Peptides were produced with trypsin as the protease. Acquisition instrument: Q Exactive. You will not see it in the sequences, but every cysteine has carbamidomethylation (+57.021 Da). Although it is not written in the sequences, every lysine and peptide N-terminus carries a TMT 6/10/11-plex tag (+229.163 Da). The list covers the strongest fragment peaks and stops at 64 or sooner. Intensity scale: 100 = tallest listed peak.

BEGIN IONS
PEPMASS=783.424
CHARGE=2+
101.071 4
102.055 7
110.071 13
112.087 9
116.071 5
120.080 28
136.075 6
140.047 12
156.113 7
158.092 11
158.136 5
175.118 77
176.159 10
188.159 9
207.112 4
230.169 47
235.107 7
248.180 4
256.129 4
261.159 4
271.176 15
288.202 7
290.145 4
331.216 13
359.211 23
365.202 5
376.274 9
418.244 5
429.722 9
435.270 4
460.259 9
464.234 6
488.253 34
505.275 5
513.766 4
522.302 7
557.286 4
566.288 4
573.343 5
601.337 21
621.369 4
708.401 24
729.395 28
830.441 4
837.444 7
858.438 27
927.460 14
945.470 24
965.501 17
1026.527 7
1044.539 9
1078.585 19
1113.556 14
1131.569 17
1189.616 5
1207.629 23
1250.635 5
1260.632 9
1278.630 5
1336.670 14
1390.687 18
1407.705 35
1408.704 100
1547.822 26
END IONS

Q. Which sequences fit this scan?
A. EELQESVSFLR
Assignment confidence: 99%

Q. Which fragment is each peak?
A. [(175.118, "y1"), (230.169, "intact tag"), (488.253, "b2"), (120.080, "imm(F)"), (729.395, "b4"), (858.438, "b5"), (708.401, "y6"), (945.470, "b6"), (359.211, "b1"), (1207.629, "y10"), (601.337, "b3"), (1078.585, "y9"), (965.501, "y8"), (1131.569, "b8"), (271.176, "y2-NH3"), (1113.556, "b8-H2O"), (927.460, "b6-H2O"), (331.216, "a1"), (158.092, "y1-NH3"), (1044.539, "b7"), (1260.632, "b9-H2O"), (460.259, "a2"), (112.087, "imm(R-NH3)"), (1026.527, "b7-H2O"), (288.202, "y2"), (837.444, "y7"), (102.055, "imm(E)"), (522.302, "y4"), (235.107, "int(SF)"), (1189.616, "y10-H2O"), (505.275, "y4-NH3"), (573.343, "a3"), (1278.630, "b9"), (418.244, "y3-NH3"), (1250.635, "a9"), (830.441, "a5"), (207.112, "int(SF-CO)"), (435.270, "y3"), (621.369, "y5"), (101.071, "imm(Q)"), (261.159, "int(FL)")]

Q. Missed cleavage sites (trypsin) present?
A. Zero missed sites.

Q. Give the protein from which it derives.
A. Zinc-hook domain-containing protein (NEMVEDRAFT_v1g95659, A7RWC7), residues 194 to 204.

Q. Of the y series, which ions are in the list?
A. y1, y2, y3, y4, y5, y6, y7, y8, y9 and y10.

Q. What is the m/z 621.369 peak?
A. That's y5 at m/z 621.369, in other words the last 5 residues (VSFLR), charge 1+.